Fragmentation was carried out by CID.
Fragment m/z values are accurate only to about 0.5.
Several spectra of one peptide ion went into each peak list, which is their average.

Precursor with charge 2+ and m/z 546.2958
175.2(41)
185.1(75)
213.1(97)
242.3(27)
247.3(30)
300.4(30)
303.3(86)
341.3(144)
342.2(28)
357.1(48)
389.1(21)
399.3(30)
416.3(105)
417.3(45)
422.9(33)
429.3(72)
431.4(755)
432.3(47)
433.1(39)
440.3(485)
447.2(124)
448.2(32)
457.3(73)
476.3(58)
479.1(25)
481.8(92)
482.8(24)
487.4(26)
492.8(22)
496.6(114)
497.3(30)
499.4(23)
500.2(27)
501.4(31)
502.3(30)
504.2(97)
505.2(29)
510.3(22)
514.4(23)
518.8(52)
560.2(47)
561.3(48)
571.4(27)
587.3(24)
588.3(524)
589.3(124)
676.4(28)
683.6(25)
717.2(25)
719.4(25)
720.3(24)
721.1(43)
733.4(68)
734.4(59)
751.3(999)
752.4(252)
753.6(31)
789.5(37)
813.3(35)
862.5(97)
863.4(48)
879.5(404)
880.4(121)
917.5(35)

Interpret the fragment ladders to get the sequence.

The precursor ion (m/z 546.2958, charge 2+) has a neutral mass of 1090.577 Da.

Stepping through the y ions from the C-terminus, beginning from water plus a proton (19.018):
y1 175.2: +156.2 = R
y2 303.3: +128.1 = K/Q
y3 416.3: +113.0 = L/I
y5 588.3: +172.0 = a gap consistent with A + T, or D + G
y6 751.3: +163.0 = Y
y7 879.5: +128.2 = K/Q
Intact peptide (MH+) less the final y ion: 212.1 = a gap consistent with D + P, or L/I + V

Beginning at a proton (1.007), read the b ions from the N-terminus:
b2 213.1: +212.1 = a gap consistent with D + P, or L/I + V
b3 341.3: +128.2 = K/Q
b4 504.2: +162.9 = Y
b5 561.3: +57.1 = G
b6 676.4: +115.1 = D
b7 789.5: +113.1 = L/I
b8 917.5: +128.0 = K/Q
Remaining mass between the last b ion and MH+ - H2O: 156.1 = R

Sequence with mass gaps: [212.1](K/Q)YGDL(K/Q)R. I and L are not distinguished.

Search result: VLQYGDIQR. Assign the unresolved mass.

212.1 Da is VL, whose residues add up to 212.152.
Calculated mass 1090.577 Da; observed 1090.577 Da.

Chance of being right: 99%
Peak labels: 751.3 = y_6 | 431.4 = y_7-H2O^2 | 588.3 = y_5 | 440.3 = y_7^2 | 879.5 = y_7 | 752.4 = y_6 M+1 | 341.3 = b_3 | 589.3 = y_5 M+1 | 880.4 = y_7 M+1 | 496.6 = y_8^2 | 416.3 = y_3 | 862.5 = y_7-NH3 | 504.2 = b_4 | 213.1 = b_2 | 303.3 = y_2 | 185.1 = a_2 | 733.4 = y_6-H2O | 561.3 = b_5 | 863.4 = y_7-NH3 M+1 | 175.2 = y_1 | 789.5 = b_7 | 917.5 = b_8 | 399.3 = y_3-NH3 | 505.2 = b_4 M+1 | 676.4 = b_6